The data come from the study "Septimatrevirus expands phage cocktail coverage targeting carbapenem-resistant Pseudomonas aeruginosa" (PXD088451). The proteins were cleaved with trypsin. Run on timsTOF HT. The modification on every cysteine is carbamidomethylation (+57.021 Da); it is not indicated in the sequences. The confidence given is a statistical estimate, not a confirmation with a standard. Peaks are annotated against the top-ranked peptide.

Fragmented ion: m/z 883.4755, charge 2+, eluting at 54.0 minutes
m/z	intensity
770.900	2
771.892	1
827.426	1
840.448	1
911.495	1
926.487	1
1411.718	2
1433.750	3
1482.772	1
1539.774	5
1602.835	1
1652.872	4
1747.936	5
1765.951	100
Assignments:
* 840.448 = y7
* 911.495 = y8
* 926.487 = b10
* 1411.718 = y13
* 1433.750 = b14
* 1482.772 = y14
* 1539.774 = y15
* 1602.835 = b16-NH3
* 1652.872 = y16
* 1765.951 = precursor
Putative peptide: ILGASIDANAHEQLVSK
Confidence in the match: 0.90
Other candidates: none found
Mods: none | Mass error: -0.3 ppm | Intensity explained: 93% | Bonds covered: 7 of 16 | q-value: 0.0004 | Residues whose order the peaks leave open: S5-N9, H11-L14, V15-K17